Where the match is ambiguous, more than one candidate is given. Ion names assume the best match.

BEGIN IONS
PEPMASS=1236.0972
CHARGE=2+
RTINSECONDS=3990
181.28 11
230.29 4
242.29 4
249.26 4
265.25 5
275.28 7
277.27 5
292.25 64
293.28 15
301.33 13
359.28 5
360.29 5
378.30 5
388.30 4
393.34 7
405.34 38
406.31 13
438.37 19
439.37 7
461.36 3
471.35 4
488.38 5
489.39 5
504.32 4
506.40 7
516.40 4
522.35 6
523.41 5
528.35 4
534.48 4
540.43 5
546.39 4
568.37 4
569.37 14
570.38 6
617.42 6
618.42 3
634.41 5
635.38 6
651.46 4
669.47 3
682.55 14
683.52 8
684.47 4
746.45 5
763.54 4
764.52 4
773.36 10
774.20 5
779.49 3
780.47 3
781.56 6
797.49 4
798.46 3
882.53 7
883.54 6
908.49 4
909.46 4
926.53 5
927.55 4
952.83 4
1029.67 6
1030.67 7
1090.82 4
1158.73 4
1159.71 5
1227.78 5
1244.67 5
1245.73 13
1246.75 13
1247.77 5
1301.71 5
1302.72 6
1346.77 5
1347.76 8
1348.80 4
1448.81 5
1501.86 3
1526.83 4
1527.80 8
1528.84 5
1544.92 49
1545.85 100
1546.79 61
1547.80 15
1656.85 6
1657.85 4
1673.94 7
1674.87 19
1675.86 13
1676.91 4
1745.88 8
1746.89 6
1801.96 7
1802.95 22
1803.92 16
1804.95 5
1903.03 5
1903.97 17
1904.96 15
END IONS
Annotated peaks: no ion series assigned
Rank 1: unassigned
Measured neutral mass: 2470.180 Da

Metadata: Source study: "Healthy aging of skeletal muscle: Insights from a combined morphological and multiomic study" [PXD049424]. Biological source: Homo sapiens. Sample details: material: skeletal muscle biopsy; clinical group: healthy (no neuromuscular disorder); extract: whole tissue protein lysate, tryptic digest. The proteins had been digested by trypsin. Instrument = Orbitrap Fusion Lumos; fragmentation = HCD. Fragment m/z values are accurate only to about 0.5.